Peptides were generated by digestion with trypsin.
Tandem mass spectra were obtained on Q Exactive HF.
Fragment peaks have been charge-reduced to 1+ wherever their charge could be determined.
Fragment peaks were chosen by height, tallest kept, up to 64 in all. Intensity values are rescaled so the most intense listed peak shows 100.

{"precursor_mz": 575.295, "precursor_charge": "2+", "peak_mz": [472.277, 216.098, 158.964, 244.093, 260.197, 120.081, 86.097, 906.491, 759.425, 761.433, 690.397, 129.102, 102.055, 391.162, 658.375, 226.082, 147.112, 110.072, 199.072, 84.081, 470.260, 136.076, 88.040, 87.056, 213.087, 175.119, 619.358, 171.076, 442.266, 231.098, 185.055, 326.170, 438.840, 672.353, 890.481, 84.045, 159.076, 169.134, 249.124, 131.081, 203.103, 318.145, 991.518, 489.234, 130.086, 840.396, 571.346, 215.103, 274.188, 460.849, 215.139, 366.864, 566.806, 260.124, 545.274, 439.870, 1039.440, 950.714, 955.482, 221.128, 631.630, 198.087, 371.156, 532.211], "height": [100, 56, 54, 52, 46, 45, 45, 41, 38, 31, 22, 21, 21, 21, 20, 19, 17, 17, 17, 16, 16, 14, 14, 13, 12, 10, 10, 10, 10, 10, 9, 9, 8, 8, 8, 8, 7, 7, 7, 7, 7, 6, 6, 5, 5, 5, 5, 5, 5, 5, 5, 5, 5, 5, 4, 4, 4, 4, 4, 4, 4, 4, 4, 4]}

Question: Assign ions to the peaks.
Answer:
147.11  y1+ +K
260.20  y2+ +L
472.28  y4+ +PD
571.35  y5+ +V
658.38  y6+ +S
759.43  y7+ +T
906.49  y8+ +F
244.09  b2+ +NE
391.16  b3+ +F
129.10  y1-H2O+
130.09  y1-NH3+
226.08  b2-H2O+
87.06  a1+
216.10  a2+
213.09  internal PD
221.13  internal FT-CO
249.12  internal FT
326.17  internal PDL
84.05  imm E-H2O
84.08  imm K-NH3
86.10  imm L/I
88.04  imm D
102.06  imm E
120.08  imm F

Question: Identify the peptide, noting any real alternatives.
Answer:
#1 NEFTSVPDLK, probability 99%

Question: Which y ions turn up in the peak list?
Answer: y1, y2, y4, y5, y6, y7 and y8.

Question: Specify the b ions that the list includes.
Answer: b2 and b3.

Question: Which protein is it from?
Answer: Uncharacterized protein (NVIE_028510, A0A060HPQ8), residues 160 to 169.

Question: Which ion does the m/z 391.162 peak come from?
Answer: The ion observed at m/z 391.162 is b3+. It represents the first 3 residues (NEF), charge 1+.